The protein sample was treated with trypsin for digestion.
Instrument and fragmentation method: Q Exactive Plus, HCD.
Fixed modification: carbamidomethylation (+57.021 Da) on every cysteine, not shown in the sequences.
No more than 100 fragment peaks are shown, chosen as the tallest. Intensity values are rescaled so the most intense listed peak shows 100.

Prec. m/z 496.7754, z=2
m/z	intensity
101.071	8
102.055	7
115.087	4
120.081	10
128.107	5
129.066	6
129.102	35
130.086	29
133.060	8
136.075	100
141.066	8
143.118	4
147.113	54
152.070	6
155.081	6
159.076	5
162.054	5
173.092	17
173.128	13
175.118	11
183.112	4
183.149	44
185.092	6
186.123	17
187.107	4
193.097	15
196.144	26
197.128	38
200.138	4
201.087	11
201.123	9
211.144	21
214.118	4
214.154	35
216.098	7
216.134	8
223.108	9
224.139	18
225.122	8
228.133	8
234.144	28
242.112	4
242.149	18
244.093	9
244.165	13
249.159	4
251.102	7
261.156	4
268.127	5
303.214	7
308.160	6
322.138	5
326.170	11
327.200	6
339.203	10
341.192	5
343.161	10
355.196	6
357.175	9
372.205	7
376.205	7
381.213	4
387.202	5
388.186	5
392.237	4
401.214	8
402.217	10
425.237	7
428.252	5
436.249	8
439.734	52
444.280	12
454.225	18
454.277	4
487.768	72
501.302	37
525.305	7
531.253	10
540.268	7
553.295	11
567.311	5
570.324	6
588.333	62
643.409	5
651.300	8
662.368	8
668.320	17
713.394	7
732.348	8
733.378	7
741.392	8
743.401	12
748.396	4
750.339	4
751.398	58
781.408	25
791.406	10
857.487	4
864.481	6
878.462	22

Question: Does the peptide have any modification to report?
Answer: No modification to report.

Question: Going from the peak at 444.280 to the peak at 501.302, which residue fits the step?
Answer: Gap 57.022: glycine (G), residue mass 57.021.

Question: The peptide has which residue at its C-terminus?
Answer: K = lysine.

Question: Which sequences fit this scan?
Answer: QLYSGPLSK
How sure: very high, 99%

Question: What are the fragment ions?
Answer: 101.07 -> a1, 129.10 -> y1-18, 130.09 -> y1-17, 136.08 -> imm Y, 147.11 -> y1, 155.08 -> int GP, 173.13 -> int LS-28, 183.11 -> int LS-18, 183.15 -> int PL-28, 201.12 -> int LS, 211.14 -> int PL, 214.15 -> a2, 216.13 -> y2-18, 223.11 -> int YS-28, 224.14 -> b2-18, 225.12 -> b2-17, 234.14 -> y2, 242.11 -> int SGP, 242.15 -> b2, 251.10 -> int YS, 355.20 -> int SGPL, 376.21 -> y7(2+), 387.20 -> b3-18, 388.19 -> b3-17, 444.28 -> y4, 487.77 -> p-18(2+), 501.30 -> y5, 531.25 -> b5-18, 570.32 -> y6-18, 588.33 -> y6, 741.39 -> b7-18, 751.40 -> y7, 864.48 -> y8

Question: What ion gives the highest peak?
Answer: m/z 136.075: imm Y, the immonium ion of tyrosine.

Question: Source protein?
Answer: Importin N-terminal domain-containing protein (AXG93_613s1000, A0A176VM12), residues 409 to 417; the same sequence is also encoded elsewhere (other genes: 1).

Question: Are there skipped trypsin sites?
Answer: No missed sites.

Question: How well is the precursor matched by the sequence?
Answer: The theoretical m/z is 496.7742, which gives an error of +2.4 ppm.